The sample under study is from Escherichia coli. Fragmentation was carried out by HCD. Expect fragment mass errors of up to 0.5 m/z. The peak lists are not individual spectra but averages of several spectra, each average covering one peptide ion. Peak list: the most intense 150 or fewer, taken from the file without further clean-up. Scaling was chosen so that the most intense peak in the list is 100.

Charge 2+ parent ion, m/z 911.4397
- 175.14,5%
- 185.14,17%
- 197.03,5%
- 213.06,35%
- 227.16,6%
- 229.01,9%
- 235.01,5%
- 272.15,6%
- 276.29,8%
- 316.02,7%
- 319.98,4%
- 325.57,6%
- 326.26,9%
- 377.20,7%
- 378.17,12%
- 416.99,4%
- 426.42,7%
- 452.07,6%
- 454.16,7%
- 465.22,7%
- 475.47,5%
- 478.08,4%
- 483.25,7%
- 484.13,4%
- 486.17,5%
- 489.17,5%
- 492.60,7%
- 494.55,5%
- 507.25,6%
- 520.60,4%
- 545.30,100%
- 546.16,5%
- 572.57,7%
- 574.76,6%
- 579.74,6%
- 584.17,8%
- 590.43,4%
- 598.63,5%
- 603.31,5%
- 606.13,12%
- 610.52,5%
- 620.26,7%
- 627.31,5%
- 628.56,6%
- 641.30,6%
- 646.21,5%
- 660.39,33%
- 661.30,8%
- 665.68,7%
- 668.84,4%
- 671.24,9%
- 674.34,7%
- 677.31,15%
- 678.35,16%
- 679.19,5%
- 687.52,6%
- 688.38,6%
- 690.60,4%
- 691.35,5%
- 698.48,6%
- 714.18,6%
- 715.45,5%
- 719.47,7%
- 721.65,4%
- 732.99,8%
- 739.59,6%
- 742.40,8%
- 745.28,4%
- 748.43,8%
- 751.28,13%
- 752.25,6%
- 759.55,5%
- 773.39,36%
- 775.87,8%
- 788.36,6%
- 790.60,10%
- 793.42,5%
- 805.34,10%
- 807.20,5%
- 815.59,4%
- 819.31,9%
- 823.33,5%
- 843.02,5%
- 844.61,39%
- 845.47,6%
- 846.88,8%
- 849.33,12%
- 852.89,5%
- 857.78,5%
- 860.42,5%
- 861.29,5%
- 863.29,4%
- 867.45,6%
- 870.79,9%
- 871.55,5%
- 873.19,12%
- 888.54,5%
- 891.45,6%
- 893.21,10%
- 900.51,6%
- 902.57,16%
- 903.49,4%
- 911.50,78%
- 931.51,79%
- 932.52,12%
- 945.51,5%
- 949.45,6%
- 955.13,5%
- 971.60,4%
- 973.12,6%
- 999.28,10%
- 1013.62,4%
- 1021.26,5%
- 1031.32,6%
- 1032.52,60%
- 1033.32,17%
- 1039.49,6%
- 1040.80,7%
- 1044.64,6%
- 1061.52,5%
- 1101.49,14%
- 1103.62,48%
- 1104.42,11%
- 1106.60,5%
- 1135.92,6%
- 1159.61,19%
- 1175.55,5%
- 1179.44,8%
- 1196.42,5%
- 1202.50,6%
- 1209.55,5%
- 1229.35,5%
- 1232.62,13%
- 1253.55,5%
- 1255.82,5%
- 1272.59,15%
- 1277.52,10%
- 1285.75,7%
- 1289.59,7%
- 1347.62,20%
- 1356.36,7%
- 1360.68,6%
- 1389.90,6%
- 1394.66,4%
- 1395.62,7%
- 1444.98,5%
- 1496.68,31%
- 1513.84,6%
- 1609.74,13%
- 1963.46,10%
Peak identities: 175.14 is y1, 276.29 is y2, 377.20 is y3, 545.30 is y5, 660.39 is y6, 773.39 is y7, 844.61 is y8, 931.51 is y9, 1032.52 is y10, 1103.62 is y11, 1232.62 is y12, 1347.62 is y13, 674.34 is y13^2, 1496.68 is y14, 1609.74 is y15, 805.34 is y15^2, 213.06 is b2, 326.26 is b3, 719.47 is b6, 891.45 is b8, 1277.52 is b12, 185.14 is a2, 691.35 is a6, 902.57 is precursor-H2O^2, 546.16 is y5 iso1, 661.30 is y6 iso1, 845.47 is y8 iso1, 932.52 is y9 iso1, 1033.32 is y10 iso1
Sequences that fit:
- VLLC[Methylthio]DEATSALDPATTR 99%
Modifications: methylthio (MMTS) blocking on C4
Intensity explained: 43%
Bonds covered: 14 of 16